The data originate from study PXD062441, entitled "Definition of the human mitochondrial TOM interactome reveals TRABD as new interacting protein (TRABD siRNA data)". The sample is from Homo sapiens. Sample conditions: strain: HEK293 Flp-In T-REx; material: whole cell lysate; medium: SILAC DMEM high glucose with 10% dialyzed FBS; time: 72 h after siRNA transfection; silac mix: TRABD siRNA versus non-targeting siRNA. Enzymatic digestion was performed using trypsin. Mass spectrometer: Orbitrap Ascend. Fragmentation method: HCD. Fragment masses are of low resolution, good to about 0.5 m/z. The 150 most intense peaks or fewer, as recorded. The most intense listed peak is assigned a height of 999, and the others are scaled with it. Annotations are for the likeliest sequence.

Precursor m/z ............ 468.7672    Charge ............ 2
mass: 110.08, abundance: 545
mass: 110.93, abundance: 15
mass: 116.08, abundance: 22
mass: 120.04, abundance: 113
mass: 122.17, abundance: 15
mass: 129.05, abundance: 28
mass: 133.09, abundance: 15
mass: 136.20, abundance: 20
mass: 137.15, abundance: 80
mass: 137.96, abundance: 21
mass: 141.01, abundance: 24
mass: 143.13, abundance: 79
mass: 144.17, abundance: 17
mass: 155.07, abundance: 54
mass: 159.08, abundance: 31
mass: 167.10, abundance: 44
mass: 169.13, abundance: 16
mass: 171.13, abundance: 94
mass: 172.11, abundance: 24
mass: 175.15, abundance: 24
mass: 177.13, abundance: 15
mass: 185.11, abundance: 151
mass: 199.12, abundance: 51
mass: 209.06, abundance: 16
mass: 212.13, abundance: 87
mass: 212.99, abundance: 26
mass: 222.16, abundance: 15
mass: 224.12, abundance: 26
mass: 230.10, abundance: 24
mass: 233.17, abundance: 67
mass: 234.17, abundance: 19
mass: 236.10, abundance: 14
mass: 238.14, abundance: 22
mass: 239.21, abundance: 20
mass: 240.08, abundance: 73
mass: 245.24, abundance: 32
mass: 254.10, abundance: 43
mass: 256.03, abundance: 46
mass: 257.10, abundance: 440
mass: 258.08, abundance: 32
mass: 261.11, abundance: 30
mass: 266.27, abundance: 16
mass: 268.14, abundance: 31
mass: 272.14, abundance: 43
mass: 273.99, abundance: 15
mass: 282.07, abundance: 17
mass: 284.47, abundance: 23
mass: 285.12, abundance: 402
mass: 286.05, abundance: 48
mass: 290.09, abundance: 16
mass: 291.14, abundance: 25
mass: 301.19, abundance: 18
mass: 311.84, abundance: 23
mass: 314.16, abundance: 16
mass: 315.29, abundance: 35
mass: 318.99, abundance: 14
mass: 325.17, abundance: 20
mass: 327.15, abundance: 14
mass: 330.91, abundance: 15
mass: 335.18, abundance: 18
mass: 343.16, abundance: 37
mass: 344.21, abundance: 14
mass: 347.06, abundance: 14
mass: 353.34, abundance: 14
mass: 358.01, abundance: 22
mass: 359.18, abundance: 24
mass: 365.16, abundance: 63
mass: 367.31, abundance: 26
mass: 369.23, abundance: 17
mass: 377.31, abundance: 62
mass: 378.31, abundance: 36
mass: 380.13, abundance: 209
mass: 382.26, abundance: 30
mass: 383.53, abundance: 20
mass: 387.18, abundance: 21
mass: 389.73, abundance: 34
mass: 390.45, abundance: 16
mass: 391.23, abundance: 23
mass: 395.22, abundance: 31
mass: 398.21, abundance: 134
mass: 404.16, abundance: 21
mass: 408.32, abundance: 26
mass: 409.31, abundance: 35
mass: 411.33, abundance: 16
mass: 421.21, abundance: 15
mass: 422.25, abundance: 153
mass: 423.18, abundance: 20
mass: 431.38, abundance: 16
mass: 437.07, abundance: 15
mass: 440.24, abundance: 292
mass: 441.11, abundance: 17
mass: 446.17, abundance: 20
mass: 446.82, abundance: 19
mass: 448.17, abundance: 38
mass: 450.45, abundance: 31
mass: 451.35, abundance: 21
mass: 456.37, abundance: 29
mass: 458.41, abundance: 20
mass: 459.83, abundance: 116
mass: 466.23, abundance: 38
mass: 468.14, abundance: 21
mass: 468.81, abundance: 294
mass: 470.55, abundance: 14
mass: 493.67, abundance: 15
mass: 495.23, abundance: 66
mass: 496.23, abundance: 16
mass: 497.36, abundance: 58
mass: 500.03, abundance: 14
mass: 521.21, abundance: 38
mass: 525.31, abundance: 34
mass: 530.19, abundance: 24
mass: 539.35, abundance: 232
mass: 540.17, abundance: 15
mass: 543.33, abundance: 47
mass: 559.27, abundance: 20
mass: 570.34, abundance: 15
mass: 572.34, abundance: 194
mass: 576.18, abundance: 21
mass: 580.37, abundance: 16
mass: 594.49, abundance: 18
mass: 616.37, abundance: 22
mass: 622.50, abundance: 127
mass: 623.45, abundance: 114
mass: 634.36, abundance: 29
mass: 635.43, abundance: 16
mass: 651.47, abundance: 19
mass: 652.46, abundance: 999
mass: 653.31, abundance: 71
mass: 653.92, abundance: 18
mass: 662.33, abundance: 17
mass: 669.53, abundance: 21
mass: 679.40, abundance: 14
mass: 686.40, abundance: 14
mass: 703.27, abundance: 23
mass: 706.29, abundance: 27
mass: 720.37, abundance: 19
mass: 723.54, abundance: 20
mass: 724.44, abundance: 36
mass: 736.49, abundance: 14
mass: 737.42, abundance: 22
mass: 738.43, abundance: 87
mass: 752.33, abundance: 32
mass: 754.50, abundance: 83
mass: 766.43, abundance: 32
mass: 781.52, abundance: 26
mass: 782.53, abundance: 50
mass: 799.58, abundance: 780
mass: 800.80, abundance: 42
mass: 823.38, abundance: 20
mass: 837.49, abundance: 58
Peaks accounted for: y(1) at 185.11, y(2) at 272.14, y(3) at 343.16, y(4) at 440.24, y(5) at 539.35, y(6) at 652.46, y(7) at 799.58, b(2) at 285.12, b(3) at 398.21, b(4) at 497.36, b(7) at 752.33, y(1)-H2O at 167.10, y(2)-H2O at 254.10, y(3)-H2O at 325.17, y(4)-H2O at 422.25, y(6)-H2O at 634.36, b(3)-H2O at 380.13, a(2) at 257.10, precursor-H2O^2 at 459.83, Imm-F at 120.04, y(4)+i at 441.11, y(5)+i at 540.17, y(6)-H2O+i at 635.43, y(6)+i at 653.31
Putative IDs:
  HFIVPASR[Label:13C(6)15N(4)] | 85%
  HFLVPASR[Label:13C(6)15N(4)] | 10%
These differ only by I and L, which have the same mass.
Mods: a heavy SILAC label on R8 | Calculated mass: 935.5217 Da | Mass error: -1.9 ppm | Matched intensity: 49% | Bond coverage: 7 of 7 | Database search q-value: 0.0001 | Order not fixed by the main ion series: none